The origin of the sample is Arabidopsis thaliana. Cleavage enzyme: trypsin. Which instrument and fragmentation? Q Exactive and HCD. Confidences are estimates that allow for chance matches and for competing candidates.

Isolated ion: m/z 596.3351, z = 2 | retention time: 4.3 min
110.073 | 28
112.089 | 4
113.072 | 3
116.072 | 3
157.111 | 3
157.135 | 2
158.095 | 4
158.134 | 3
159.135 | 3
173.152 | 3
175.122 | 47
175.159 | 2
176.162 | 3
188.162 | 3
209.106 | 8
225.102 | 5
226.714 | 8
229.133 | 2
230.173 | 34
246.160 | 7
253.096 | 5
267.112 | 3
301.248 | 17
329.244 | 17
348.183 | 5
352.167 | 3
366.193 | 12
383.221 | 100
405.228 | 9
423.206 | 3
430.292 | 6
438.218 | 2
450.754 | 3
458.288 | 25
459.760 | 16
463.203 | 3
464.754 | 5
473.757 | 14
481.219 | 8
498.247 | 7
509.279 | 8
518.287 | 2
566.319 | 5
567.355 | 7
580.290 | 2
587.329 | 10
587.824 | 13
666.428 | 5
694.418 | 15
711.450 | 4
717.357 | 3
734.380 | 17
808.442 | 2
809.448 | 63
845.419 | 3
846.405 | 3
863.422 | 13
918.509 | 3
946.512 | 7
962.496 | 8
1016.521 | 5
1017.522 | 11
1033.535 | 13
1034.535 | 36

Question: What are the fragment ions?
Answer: 175.12 y1 +R | 246.16 y2 +A | 383.22 y3 +H | 498.25 y4 +D | 734.38 y6 +HV | 863.42 y7 +E | 329.24 b1 +(tmt)-V | 458.29 b2 +E | 694.42 b4 +HV | 809.45 b5 +D | 405.23 b5++ | 946.51 b6 +H | 473.76 b6++ | 509.28 b7++ +A | 157.11 y1-H2O | 158.10 y1-NH3 | 229.13 y2-NH3 | 366.19 y3-NH3 | 481.22 y4-NH3 | 580.29 y5-NH3 | 717.36 y6-NH3 | 845.42 y7-H2O | 846.41 y7-NH3 | 423.21 y7-H2O++ | 464.75 b6-H2O++ | 301.25 a1 | 430.29 a2 | 567.36 a3 | 666.43 a4 | 918.51 a6 | 587.33 precursor-H2O++ | 587.82 precursor-NH3++ | 209.11 internal HA | 225.10 internal DH-CO | 253.10 internal DH | 267.11 internal EH | 352.17 internal HVD | 110.07 imm(H) | 112.09 imm(R-NH3) | 230.17 tag ion

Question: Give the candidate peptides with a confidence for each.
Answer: (tmt)-VEHVDHAR
Estimated probability: 99%

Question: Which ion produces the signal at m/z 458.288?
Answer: For m/z 458.288, the assignment is b2: the first 2 residues (VE), charge 1+.

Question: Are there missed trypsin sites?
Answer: None present.

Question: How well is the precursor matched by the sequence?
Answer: m/z calculated: 596.3252. Resulting error: +16.5 ppm.